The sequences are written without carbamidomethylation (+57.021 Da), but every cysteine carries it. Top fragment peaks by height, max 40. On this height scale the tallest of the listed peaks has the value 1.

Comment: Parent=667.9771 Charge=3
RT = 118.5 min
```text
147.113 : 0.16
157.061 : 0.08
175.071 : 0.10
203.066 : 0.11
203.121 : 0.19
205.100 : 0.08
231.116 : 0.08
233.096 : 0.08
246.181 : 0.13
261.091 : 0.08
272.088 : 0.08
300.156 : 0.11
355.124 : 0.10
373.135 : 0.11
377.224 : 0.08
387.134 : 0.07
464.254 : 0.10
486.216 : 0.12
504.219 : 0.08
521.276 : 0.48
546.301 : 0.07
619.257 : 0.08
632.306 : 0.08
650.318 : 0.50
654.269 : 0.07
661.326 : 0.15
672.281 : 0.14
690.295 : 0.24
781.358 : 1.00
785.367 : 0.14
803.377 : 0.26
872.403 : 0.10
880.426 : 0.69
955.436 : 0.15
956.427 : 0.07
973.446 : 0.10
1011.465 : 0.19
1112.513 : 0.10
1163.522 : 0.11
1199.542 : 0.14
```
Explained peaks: 147.113 is y1, 246.181 is y2, 377.224 is y3, 464.254 is y4, 521.276 is y5, 650.318 is y6, 781.358 is y7, 880.426 is y8, 1011.465 is y9, 1112.513 is y10, 1199.542 is y11, 203.066 is b2, 619.257 is b6, 690.295 is b7, 803.377 is b8, 632.306 is y6-H2O, 272.088 is b3-H2O, 373.135 is b4-H2O, 486.216 is b5-H2O, 672.281 is b7-H2O, 785.367 is b8-H2O, 872.403 is b9-H2O, 973.446 is b10-H2O, 175.071 is a2, 203.121 is MV-CO internal, 205.100 is TM-CO internal, 231.116 is MV internal, 233.096 is TM internal, 261.091 is ME internal, 300.156 is IDA internal
ID: N[+0.9840]SSTIDALSTMVMEGSMVK
Probability: 99%
Next best: none close
Modified residues: deamidation on N1
Chemical formula: C81H140N20O32S3
Bond coverage: 14 of 18
Taxon: Bacillus subtilis
Neutral mass: 2000.909 Da
Stretches of unproven order: N1-S2, S3-D6

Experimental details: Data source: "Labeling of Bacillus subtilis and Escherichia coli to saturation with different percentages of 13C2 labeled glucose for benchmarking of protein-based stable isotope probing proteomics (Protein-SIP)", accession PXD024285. Species listed for the study: Escherichia coli and Bacillus subtilis subsp. subtilis 6051-HGW. Conditions of this sample: strain: ATCC 6051; material: cells; medium: Bacillus minimal medium with glucose; treatment: glucose-2-13C labeling; dose: 0% 13C2 glucose (natural abundance). Protease for the digest: trypsin. Instrument: Q Exactive Plus; fragmentation: HCD.